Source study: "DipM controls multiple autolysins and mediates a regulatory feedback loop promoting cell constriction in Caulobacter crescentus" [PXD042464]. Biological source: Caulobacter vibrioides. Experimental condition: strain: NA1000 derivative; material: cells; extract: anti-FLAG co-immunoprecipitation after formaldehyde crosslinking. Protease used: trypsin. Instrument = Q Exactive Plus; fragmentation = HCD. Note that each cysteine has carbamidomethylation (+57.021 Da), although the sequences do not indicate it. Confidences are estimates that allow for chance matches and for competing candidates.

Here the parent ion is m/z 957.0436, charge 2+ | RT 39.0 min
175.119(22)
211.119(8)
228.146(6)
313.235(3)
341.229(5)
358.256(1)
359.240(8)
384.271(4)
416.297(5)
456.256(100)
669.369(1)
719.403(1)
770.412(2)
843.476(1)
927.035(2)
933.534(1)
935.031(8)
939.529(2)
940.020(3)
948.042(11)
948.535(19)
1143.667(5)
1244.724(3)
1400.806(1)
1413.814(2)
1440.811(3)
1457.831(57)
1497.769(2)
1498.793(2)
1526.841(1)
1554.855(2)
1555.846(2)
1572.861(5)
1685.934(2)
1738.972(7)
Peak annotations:
- 175.119: y1
- 211.119: b2-NH3
- 228.146: b2
- 313.235: a3
- 341.229: b3
- 416.297: y3
- 456.256: b4
- 669.369: b7
- 719.403: y6
- 770.412: b8
- 843.476: y16²⁺
- 933.534: y8
- 948.042: precursor-H2O²⁺
- 948.535: precursor-NH3²⁺
- 1143.667: y10
- 1244.724: y11
- 1400.806: y13
- 1440.811: y14-NH3
- 1457.831: y14
- 1554.855: y15-H2O
- 1555.846: y15-NH3
- 1572.861: y15
- 1685.934: y16
- 1738.972: b17
First choice: ARLN[+0.9840]GGVTPLTLSSELKR (confidence 99%)
Mods: deamidation on N4 | Chemical formula: C82H145N25O27 | Explained intensity: 89% | Cleavages seen: 10 of 17 | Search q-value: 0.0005 | Organism: Caulobacter vibrioides | Neutral mass: 1912.073 Da | Stretches of unproven order: A1-R2, G6-V7, P9-L10, T11-L12, S13-E15, L16-K17